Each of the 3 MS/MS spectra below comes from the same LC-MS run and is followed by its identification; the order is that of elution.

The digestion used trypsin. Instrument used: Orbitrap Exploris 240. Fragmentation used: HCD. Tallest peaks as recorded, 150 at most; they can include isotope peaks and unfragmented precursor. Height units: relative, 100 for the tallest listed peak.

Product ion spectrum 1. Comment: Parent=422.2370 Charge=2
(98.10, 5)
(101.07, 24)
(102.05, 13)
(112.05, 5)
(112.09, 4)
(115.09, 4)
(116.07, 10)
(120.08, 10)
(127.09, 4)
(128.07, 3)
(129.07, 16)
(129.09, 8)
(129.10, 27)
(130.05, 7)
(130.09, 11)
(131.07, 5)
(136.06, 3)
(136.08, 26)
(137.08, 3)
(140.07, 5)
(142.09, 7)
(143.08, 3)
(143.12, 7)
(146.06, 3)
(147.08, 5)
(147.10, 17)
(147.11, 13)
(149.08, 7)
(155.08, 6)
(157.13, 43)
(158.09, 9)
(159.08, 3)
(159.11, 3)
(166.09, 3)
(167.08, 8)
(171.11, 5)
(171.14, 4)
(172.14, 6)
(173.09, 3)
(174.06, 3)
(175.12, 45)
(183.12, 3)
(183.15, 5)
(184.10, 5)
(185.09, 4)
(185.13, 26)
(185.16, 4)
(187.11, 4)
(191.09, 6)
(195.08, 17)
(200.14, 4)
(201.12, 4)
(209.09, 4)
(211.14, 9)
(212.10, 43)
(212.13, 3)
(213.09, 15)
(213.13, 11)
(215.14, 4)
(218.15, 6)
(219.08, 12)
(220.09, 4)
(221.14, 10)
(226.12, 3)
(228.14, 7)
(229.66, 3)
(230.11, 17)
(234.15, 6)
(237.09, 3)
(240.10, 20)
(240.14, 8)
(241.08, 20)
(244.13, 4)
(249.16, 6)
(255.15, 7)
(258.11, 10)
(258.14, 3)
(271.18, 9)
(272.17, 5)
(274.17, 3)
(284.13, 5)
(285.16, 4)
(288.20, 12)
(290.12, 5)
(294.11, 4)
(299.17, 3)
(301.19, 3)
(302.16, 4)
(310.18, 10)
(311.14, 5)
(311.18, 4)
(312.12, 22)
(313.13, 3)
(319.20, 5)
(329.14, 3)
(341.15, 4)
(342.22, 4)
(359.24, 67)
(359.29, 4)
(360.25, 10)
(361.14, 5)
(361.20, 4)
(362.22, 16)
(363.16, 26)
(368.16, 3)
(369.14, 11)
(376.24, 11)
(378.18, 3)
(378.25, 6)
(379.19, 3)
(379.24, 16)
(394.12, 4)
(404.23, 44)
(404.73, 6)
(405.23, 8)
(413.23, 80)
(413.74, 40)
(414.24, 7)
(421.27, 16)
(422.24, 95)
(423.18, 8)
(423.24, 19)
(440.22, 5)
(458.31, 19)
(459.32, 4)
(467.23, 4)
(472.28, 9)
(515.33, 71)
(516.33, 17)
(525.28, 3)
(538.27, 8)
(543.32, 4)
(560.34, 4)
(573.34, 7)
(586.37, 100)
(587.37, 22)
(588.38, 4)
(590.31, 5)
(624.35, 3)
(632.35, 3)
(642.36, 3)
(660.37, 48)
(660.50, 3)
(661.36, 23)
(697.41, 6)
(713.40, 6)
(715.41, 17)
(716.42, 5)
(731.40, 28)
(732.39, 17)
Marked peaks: {"175.12": "y1", "288.20": "y2", "359.24": "y3", "458.31": "y4", "229.66": "y4²⁺", "515.33": "y5", "586.37": "y6", "715.41": "y7", "258.11": "b2", "329.14": "b3", "158.09": "y1-NH3", "271.18": "y2-NH3", "240.10": "b2-H2O", "241.08": "b2-NH3", "311.14": "b3-H2O", "312.12": "b3-NH3", "368.16": "b4-H2O", "369.14": "b4-NH3", "538.27": "b6-H2O", "101.07": "a1", "230.11": "a2", "413.23": "p-H2O²⁺", "129.07": "int. AG", "143.12": "int. VA-CO", "157.13": "int. AL-CO", "171.11": "int. VA", "185.13": "int. AL", "228.14": "int. AGV", "299.17": "int. AGVA", "102.05": "Imm-E", "112.09": "Imm-R-NH3", "313.13": "b3-NH3 13C", "360.25": "y3 13C", "413.74": "p-H2O²⁺ 13C", "414.24": "p-H2O²⁺ 13C2", "516.33": "y5 13C", "587.37": "y6 13C", "588.38": "y6 13C2"}
Matches:
1. QEAGVALR - 0.99
Chemical formula: C35H62N12O12 | Matched intensity: 45% | Order not fixed by the main ion series: none

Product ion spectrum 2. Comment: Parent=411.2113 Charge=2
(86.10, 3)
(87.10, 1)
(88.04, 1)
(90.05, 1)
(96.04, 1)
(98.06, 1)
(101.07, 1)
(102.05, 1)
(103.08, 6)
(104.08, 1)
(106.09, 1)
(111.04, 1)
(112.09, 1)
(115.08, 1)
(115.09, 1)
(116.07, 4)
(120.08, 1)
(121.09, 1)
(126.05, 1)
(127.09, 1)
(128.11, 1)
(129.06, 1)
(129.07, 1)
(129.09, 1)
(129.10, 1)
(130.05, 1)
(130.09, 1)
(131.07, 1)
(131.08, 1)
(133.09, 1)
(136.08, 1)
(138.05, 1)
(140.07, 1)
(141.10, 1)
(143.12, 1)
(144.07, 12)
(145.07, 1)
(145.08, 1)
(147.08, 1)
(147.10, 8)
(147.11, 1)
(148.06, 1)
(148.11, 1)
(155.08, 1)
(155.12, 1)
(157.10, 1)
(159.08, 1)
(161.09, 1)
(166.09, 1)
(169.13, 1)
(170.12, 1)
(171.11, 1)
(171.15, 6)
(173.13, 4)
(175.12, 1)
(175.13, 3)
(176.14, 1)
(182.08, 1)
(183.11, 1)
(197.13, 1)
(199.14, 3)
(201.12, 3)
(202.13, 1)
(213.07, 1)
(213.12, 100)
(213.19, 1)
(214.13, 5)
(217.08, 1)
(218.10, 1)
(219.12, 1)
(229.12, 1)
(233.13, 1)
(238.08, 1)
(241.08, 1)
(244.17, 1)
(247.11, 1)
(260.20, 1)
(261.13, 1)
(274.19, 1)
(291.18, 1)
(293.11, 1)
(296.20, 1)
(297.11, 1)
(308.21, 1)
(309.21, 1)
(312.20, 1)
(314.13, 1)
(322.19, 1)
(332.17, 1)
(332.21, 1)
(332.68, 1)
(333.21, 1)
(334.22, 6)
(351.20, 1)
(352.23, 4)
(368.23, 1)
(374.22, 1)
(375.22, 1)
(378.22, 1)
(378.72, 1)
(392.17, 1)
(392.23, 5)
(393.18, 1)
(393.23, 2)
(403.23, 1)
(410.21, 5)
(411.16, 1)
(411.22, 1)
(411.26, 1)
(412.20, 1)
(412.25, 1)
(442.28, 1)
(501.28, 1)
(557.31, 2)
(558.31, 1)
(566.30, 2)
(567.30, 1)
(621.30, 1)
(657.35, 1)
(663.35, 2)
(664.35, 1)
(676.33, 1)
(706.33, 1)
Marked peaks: {"175.12": "y1", "274.19": "y2", "403.23": "y3", "566.30": "y4", "663.35": "y5", "332.17": "y5²⁺", "159.08": "b2", "131.08": "a2", "102.05": "Imm-E", "112.09": "Imm-R-NH3", "136.08": "Imm-Y", "332.68": "y5²⁺ 13C", "567.30": "y4 13C", "664.35": "y5 13C"}
Matches:
1. ASPYEVR - 0.90
Chemical formula: C36H56N10O12 | Matched intensity: 5% | Order not fixed by the main ion series: A1-S2

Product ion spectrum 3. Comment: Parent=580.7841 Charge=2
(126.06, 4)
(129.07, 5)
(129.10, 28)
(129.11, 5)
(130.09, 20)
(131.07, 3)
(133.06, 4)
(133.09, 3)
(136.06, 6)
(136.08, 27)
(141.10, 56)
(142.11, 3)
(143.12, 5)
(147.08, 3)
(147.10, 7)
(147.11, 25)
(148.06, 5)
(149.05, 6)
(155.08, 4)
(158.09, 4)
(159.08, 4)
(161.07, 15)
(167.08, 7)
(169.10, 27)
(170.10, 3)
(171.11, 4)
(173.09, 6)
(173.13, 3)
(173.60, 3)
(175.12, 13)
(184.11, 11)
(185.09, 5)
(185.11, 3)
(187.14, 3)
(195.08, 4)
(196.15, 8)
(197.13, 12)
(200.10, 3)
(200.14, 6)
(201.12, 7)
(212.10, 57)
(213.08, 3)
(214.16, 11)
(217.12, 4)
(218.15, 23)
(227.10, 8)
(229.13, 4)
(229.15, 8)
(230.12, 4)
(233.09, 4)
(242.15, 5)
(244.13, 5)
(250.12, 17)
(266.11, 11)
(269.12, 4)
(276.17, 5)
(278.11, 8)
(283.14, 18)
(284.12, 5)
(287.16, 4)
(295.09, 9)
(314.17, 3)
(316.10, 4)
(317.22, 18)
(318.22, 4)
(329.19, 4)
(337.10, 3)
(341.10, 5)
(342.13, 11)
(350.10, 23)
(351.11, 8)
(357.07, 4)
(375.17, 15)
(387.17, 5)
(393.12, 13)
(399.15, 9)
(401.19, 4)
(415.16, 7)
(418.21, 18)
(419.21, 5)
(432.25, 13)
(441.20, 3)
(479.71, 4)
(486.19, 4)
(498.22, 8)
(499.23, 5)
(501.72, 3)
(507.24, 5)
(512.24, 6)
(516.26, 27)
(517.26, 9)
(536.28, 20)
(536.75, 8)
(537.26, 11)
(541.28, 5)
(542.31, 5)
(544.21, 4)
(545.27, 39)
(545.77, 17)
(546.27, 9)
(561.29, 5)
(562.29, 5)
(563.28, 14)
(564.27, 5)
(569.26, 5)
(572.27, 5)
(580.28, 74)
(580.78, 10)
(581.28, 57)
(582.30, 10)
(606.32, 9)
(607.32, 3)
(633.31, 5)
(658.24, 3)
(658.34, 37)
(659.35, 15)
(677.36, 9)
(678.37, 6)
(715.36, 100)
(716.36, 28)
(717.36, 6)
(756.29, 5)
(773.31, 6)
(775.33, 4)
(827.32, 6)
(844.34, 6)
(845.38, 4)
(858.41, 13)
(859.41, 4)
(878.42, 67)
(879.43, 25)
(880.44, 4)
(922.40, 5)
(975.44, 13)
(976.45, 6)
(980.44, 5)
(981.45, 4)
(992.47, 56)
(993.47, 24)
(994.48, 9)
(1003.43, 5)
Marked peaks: {"147.11": "y1", "218.15": "y2", "317.22": "y3", "432.25": "y4", "561.29": "y5", "658.34": "y6", "715.36": "y7", "878.42": "y8", "992.47": "y9", "545.27": "y10²⁺", "169.10": "b2", "283.14": "b3", "844.34": "b8", "129.10": "y1-H2O", "130.09": "y1-NH3", "200.14": "y2-H2O", "201.12": "y2-NH3", "975.44": "y9-NH3", "536.75": "y10-NH3²⁺", "266.11": "b3-NH3", "486.19": "b5-NH3", "827.32": "b8-NH3", "141.10": "a2", "572.27": "p-NH3²⁺", "580.78": "p²⁺", "143.12": "int. VA-CO", "155.08": "int. GP", "171.11": "int. VA", "184.11": "int. PN-CO", "212.10": "int. PN", "227.10": "int. PE", "250.12": "int. NY-CO", "278.11": "int. NY", "284.12": "int. GPE", "342.13": "int. PED", "375.17": "int. PNY", "399.15": "int. GPED", "441.20": "int. PEDV", "512.24": "int. PEDVA", "136.08": "Imm-Y", "142.11": "a2 13C", "170.10": "b2 13C", "185.11": "int. PN-CO 13C", "545.77": "y10²⁺ 13C", "546.27": "y10²⁺ 13C2", "659.35": "y6 13C", "716.36": "y7 13C", "717.36": "y7 13C2", "879.43": "y8 13C", "880.44": "y8 13C2", "976.45": "y9-NH3 13C", "993.47": "y9 13C"}
Matches:
1. APNYGPEDVAK - 0.99
Chemical formula: C51H77N13O18 | Matched intensity: 58% | Order not fixed by the main ion series: none